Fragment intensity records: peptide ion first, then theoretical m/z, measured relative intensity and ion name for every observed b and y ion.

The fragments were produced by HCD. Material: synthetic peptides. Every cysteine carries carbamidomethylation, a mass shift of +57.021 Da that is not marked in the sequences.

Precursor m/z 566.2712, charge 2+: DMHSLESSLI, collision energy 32
```
* 132.102(100) = y1
* 245.186(31) = y2
* 332.218(6) = y3
* 357.150(7) = b6^2
* 384.134(23) = b3
* 471.166(19) = b4
* 584.250(22) = b5
* 713.292(45) = b6
* 800.324(21) = b7
* 887.356(31) = b8
```

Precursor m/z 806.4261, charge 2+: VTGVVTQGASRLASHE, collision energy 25
```
* 201.123(14) = b2
* 258.145(24) = b3
* 285.119(65) = y2
* 357.213(84) = b4
* 372.151(72) = y3
* 443.188(23) = y4
* 456.282(31) = b5
* 528.793(4) = b11^2
* 556.273(16) = y5
* 557.329(7) = b6
* 578.789(24) = y11^2
* 628.323(39) = y12^2
* 677.857(12) = y13^2
* 685.388(18) = b7
* 706.368(82) = y14^2
* 712.374(9) = y6
* 732.900(78) = b15^2
* 742.409(20) = b8
* 756.892(42) = y15^2
* 799.406(22) = y7
* 870.443(12) = y8
* 927.464(79) = y9
* 1055.523(34) = y10
* 1156.571(100) = y11
* 1169.664(14) = b12
* 1240.701(48) = b13
* 1255.639(54) = y12
* 1327.733(41) = b14
* 1411.729(7) = y14
```

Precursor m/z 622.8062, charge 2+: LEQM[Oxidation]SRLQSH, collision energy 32
```
* 156.077(100) = y1
* 243.109(61) = y2
* 243.134(24) = b2
* 371.193(19) = b3
* 484.251(8) = y4
* 501.743(31) = y8^2
* 566.264(33) = y9^2
* 640.353(8) = y5
* 727.385(28) = y6
* 761.361(8) = b6
* 874.420(28) = y7
* 874.445(28) = b7
* 1002.479(60) = y8
* 1002.504(60) = b8
* 1089.536(34) = b9
* 1131.521(6) = y9
```

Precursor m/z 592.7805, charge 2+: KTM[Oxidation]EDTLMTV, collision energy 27
```
* 118.086(12) = y1
* 219.134(82) = y2
* 350.174(7) = y3
* 418.197(4) = b7^2
* 483.717(2) = b8^2
* 506.228(2) = b4
* 534.241(16) = b9^2
* 621.255(4) = b5
* 722.303(14) = b6
* 835.387(80) = b7
* 966.427(100) = b8
* 1067.475(16) = b9
```

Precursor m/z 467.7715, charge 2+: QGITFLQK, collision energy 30
```
* 147.113(50) = y1
* 186.087(15) = b2
* 275.171(37) = y2
* 299.171(10) = b3
* 318.689(4) = y5^2
* 375.231(2) = y6^2
* 388.255(53) = y3
* 535.324(65) = y4
* 547.287(2) = b5
* 636.372(100) = y5
* 660.372(2) = b6
* 749.456(17) = y6
* 788.430(4) = b7
* 806.477(21) = y7
```

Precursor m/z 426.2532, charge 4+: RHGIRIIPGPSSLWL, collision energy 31
```
* 132.102(53) = y1
* 282.852(3) = b7^3
* 310.691(3) = b5^2
* 318.181(11) = y2
* 367.233(3) = b6^2
* 423.775(35) = b7^2
* 500.812(100) = b9^2
* 524.304(7) = b14^3
* 549.338(4) = b10^2
* 592.854(16) = b11^2
* 636.370(94) = b12^2
* 692.912(35) = b13^2
```

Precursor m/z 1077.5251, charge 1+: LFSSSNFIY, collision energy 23
```
* 261.160(4) = b2
* 295.165(2) = y2
* 348.192(2) = b3
* 435.224(2) = b4
* 442.234(2) = y3
* 522.256(4) = b5
* 556.277(4) = y4
* 636.299(41) = b6
* 643.309(4) = y5
* 730.341(10) = y6
* 783.367(92) = b7
* 817.373(14) = y7
* 896.451(100) = b8
* 964.441(2) = y8
```

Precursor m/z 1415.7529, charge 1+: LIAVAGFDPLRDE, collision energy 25
```
* 629.325(100) = y5
* 744.352(1) = y6
* 787.435(1) = b8
* 1153.673(2) = b11
* 1268.700(7) = b12
```

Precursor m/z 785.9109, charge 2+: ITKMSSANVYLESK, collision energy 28
```
* 147.113(5) = y1
* 215.139(10) = b2
* 234.145(27) = y2
* 343.234(12) = b3
* 363.187(13) = y3
* 474.274(32) = b4
* 476.271(13) = y4
* 548.279(2) = b10^2
* 561.307(9) = b5
* 639.335(18) = y5
* 648.339(4) = b6
* 678.845(100) = y12^2
* 719.376(3) = b7
* 729.369(45) = y13^2
* 738.403(5) = y6
* 833.419(3) = b8
* 852.446(14) = y7
* 923.483(14) = y8
* 932.487(7) = b9
* 1010.515(27) = y9
* 1095.550(6) = b10
* 1097.547(82) = y10
* 1208.634(4) = b11
* 1228.588(71) = y11
* 1337.677(7) = b12
* 1356.683(14) = y12
* 1424.709(2) = b13
* 1457.730(2) = y13
```

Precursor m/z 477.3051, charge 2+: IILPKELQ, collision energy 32
```
* 147.076(14) = y1
* 227.175(69) = b2
* 260.160(4) = y2
* 307.679(8) = y5^2
* 340.259(2) = b3
* 364.221(3) = y6^2
* 389.203(2) = y3
* 517.298(15) = y4
* 614.351(100) = y5
* 694.450(4) = b6
* 727.435(65) = y6
* 807.534(1) = b7
* 840.519(5) = y7
```

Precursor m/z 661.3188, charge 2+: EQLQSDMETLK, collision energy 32
```
* 147.113(12) = y1
* 258.108(46) = b2
* 260.197(10) = y2
* 361.245(19) = y3
* 371.193(7) = b3
* 476.226(1) = y8^2
* 490.287(11) = y4
* 532.768(1) = y9^2
* 621.328(23) = y5
* 736.355(21) = y6
* 823.387(100) = y7
* 951.445(50) = y8
* 1064.529(53) = y9
```

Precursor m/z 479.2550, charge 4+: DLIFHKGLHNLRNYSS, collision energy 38
```
* 106.050(100) = y1
* 193.082(21) = y2
* 229.118(50) = b2
* 475.916(19) = y12^3
* 495.741(13) = y8^2
* 520.292(11) = b13^3
* 524.939(11) = y13^3
* 626.289(14) = y5
* 644.841(39) = y11^2
* 713.371(34) = y12^2
* 739.373(18) = y6
* 786.905(10) = y13^2
* 853.416(42) = y7
* 861.465(11) = b14^2
* 990.475(14) = y8
* 1160.581(24) = y10
* 1288.676(6) = y11
* 1288.716(6) = b11
```

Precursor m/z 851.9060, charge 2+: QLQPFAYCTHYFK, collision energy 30
```
* 147.113(6) = y1
* 242.150(35) = b2
* 294.181(11) = y2
* 370.208(45) = b3
* 457.245(10) = y3
* 545.245(2) = y8^2
* 594.303(12) = y4
* 618.779(4) = y9^2
* 667.305(29) = y10^2
* 695.351(11) = y5
* 787.877(2) = y12^2
* 855.382(19) = y6
* 1018.445(28) = y7
* 1089.482(23) = y8
* 1236.551(12) = y9
* 1333.603(100) = y10
* 1461.662(4) = y11
```